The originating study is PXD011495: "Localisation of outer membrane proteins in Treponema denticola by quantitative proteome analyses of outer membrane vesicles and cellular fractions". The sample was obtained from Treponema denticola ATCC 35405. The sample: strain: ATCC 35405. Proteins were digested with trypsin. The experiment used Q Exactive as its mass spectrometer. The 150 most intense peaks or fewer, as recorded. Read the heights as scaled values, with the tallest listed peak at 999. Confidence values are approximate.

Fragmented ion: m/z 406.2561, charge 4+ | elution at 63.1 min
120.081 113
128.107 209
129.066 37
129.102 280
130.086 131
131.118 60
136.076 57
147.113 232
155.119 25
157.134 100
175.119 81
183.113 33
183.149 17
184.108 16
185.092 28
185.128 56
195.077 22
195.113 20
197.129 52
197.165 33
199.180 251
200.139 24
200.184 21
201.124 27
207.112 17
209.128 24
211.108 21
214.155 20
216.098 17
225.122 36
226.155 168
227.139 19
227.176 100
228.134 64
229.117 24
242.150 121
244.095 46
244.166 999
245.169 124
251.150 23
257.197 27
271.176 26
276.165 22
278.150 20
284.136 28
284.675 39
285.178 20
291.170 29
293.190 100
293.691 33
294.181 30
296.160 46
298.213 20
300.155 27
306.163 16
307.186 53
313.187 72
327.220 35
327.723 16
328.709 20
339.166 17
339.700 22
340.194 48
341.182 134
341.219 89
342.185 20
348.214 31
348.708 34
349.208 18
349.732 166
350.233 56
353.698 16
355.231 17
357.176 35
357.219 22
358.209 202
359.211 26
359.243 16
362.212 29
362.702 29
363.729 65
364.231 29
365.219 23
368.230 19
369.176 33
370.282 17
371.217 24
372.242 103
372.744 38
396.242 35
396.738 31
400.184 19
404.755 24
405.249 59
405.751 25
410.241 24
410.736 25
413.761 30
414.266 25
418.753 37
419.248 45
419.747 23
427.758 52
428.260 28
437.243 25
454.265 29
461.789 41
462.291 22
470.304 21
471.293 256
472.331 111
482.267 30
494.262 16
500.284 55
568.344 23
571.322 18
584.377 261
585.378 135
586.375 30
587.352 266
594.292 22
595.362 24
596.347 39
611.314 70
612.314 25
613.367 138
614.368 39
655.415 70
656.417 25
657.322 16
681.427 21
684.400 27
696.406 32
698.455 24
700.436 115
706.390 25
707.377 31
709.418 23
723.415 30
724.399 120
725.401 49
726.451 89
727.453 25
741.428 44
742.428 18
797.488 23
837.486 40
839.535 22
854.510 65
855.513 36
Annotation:
129.10 → b2++
130.09 → y1-NH3+
147.11 → y1+
157.13 → LA-CO internal
185.13 → LA internal
199.18 → IL-CO internal
200.14 → LN-CO internal
200.18 → IL-CO internal isotope
214.16 → LQ-CO internal
216.10 → NE-CO internal
226.16 → y2-H2O+
227.14 → y2-NH3+
227.18 → IL internal
228.13 → LN internal
242.15 → LQ internal
244.10 → NE internal
244.17 → y2+
245.17 → y2+ isotope
257.20 → b2+
298.21 → LAI internal
307.19 → b5++
313.19 → QLA internal
339.17 → NEI-H2O internal
341.18 → y3-NH3+
341.22 → ILN internal
342.19 → y3-NH3+ isotope
357.18 → NEI internal
358.21 → y3+
359.21 → y3+ isotope
363.73 → b6++
364.23 → b6++ isotope
418.75 → b7-H2O++
419.25 → b7-NH3++
419.75 → b7-NH3++ isotope
427.76 → b7++
428.26 → b7++ isotope
454.27 → y4-NH3+
471.29 → y4+
482.27 → b4-H2O+
500.28 → b4+
584.38 → y5+
585.38 → y5+ isotope
595.36 → b5-H2O+
596.35 → b5-NH3+
613.37 → b5+
614.37 → b5+ isotope
655.42 → y6+
656.42 → y6+ isotope
698.46 → a6+
709.42 → b6-NH3+
726.45 → b6+
727.45 → b6+ isotope
837.49 → b7-NH3+
854.51 → b7+
855.51 → b7+ isotope
Best candidate: KKNEILQLAILNPK
ID confidence: firm
Close rivals: none
Mods: none; Molecular formula: C74H132N20O20; Precursor error: +1.6 ppm; Backbone bonds with an ion: 11 of 13; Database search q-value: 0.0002; Organism: Treponema denticola; Measured neutral mass: 1620.995 Da